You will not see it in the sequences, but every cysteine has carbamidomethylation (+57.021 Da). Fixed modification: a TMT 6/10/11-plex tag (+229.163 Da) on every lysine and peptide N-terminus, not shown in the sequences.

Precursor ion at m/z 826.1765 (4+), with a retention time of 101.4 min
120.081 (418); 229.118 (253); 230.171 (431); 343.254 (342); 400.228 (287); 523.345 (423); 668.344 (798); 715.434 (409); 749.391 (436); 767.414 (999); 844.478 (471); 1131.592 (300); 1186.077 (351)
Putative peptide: LPFQETADGLDAAFVGVPIDTGTSNRPGAR
ID confidence: about even
Fragment matches: 120.081: imm F | 229.118: internal LD | 230.171: intact tag | 343.254: b1 | 400.228: y4 | 715.434: b4 | 749.391: y15++ | 844.478: b5 | 1131.592: b8

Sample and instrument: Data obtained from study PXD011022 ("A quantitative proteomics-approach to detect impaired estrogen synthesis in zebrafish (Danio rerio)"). Sample species: Danio rerio. Protease: trypsin. Measured on Q Exactive.